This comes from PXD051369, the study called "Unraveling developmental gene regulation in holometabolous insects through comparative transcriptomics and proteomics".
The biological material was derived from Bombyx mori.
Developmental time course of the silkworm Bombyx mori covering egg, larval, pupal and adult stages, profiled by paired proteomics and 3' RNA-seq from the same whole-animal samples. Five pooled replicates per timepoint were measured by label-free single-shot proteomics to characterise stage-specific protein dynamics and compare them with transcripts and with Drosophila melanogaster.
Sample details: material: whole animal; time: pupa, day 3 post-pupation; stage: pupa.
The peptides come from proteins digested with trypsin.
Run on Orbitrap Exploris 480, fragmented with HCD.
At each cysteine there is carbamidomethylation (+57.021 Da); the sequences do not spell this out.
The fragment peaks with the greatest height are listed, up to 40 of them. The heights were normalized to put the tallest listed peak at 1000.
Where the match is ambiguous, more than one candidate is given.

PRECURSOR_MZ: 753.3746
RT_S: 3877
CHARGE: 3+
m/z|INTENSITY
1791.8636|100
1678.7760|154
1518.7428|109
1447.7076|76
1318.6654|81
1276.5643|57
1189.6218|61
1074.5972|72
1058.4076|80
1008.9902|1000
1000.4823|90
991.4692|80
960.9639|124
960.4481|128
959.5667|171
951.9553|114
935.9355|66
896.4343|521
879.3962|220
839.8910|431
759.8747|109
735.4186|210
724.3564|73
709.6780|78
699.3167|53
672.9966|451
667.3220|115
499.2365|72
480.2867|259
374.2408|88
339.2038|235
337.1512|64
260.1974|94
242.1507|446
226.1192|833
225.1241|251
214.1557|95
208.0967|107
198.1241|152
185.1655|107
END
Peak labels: int QP-CO (198.1241); a2 (214.1557); b2-NH3 (225.1241); int QP (226.1192); b2 (242.1507); y2 (260.1974); b3 (339.2038); y3 (374.2408); y8++ (480.2867); int PQIC (499.2365); y17+++ (672.9966); int PQICAE (699.3167); y12++ (724.3564); y13++ (759.8747); y14++ (839.8910); y15++ (896.4343); y16-NH3++ (951.9553); y8 (959.5667); y17-NH3++ (1000.4823); y17++ (1008.9902); y9 (1074.5972); y10 (1189.6218); y11 (1318.6654); y12 (1447.7076); y13 (1518.7428); y14 (1678.7760); y15 (1791.8636)
Sequence: IQPQICAEEDDTRQSLNIK
Confidence: 0.99
Alternative assignments: none
Chemical formula: C93H156N28O35S
Mass error: +0.5 ppm
Bonds covered: 12 of 18
Measured neutral mass: 2257.102 Da
Residues the ladder does not order: I1-Q2, T12-L16, I18-K19